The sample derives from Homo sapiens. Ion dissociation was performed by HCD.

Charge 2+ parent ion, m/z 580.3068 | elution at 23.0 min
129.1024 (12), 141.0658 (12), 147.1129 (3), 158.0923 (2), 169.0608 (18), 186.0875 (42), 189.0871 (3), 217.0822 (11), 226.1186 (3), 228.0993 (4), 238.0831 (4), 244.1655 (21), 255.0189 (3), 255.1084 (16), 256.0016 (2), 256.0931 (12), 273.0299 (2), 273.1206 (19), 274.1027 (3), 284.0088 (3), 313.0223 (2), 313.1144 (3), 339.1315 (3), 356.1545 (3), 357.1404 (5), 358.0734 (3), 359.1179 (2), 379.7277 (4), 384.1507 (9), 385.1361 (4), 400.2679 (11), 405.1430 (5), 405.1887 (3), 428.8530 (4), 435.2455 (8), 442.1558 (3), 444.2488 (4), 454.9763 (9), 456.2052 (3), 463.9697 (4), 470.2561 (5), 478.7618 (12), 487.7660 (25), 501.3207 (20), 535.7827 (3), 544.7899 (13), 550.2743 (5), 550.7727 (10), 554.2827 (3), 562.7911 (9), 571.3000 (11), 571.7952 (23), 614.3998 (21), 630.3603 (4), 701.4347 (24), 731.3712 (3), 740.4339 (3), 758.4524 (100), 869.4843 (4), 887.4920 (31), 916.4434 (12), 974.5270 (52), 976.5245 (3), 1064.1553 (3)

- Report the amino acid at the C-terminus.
  K = lysine.

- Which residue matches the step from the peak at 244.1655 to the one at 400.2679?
  The step is 156.1024; arginine (R) has residue mass 156.1011 and matches it.

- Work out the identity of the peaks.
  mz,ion
129.1024,y1-H2O+
147.1129,y1+
158.0923,a2+
169.0608,b2-NH3+
186.0875,b2+
189.0871,int. SE-CO
217.0822,int. SE
244.1655,y2+
255.1084,b3-H2O+
256.0931,b3-NH3+
273.1206,b3+
274.1027,int. SEG
379.7277,y7++
384.1507,b4-H2O+
385.1361,b4-NH3+
400.2679,y3+
435.2455,y8-H2O++
442.1558,b5-NH3+
444.2488,y8++
478.7618,y9-H2O++
487.7660,y9++
501.3207,y4+
535.7827,y10-H2O++
544.7899,y10++
571.3000,prec-H2O++
571.7952,prec-NH3++
614.3998,y5+
701.4347,y6+
740.4339,y7-H2O+
758.4524,y7+
869.4843,y8-H2O+
887.4920,y8+
916.4434,b9+
974.5270,y9+

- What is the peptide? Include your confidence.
  ANSEGSLTRPK
Probability correct: 99%
Also possible: nothing close

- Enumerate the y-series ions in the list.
  y1, y2, y3, y4, y5, y6, y7, y8, y9 and y10.

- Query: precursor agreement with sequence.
  The m/z calculates to 580.3069, so the error is -0.2 ppm.

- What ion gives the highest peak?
  m/z 758.4524: y7+, the last 7 residues (GSLTRPK), charge 1+.

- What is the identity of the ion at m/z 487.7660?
  The peak at m/z 487.7660 is assigned to y9++, which represents the last 9 residues (SEGSLTRPK), charge 2+.